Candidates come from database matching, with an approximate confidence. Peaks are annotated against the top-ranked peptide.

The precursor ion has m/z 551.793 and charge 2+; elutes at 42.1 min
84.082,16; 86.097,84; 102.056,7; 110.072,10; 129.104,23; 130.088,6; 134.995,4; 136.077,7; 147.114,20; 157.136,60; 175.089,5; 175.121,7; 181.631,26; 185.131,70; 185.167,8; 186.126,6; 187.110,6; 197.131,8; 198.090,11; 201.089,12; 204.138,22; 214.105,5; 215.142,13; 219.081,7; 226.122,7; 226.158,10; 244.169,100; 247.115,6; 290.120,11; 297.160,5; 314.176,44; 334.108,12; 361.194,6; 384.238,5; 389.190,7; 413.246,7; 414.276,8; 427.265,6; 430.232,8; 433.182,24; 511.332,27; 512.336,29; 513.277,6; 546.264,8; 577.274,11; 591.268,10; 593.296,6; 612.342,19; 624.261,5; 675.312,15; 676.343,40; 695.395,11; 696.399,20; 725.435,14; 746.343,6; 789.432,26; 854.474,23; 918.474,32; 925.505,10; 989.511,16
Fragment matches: imm(K-NH3) 84.082, imm(L/I) 86.097, imm(E) 102.056, y1-H2O 129.104, y1-NH3 130.088, y1 147.114, a2 157.136, b2 185.131, int AE 201.089, int M[Oxidation]A 219.081, y2-H2O 226.158, y2 244.169, int VM[Oxidation] 247.115, b3 314.176, int AEIV 413.246, b4 427.265, y4 430.232, int VM[Oxidation]AD 433.182, y5-CH4SO 513.277, y5 577.274, y6-CH4SO 612.342, y6 676.343, y7-CH4SO 725.435, y7 789.432, y8-CH4SO 854.474, y8 918.474, y9 989.511
Proposed peptide: LAEIVM[Oxidation]ADPK
Match confidence: near certain
Explained intensity: 67%; Bonds covered: 8 of 9; Precursor neutral mass: 1101.571 Da; Residues the ladder does not order: A7-D8

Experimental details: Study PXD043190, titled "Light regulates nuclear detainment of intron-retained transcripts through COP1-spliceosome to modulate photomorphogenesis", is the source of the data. Sample organism: Arabidopsis thaliana. Sample details: genotype: DCS3 overexpression (HA tag); treatment: immunoprecipitation bait DCS3 (HA tag). Protease: trypsin. The instrument was Orbitrap Fusion, and the fragmentation method was HCD.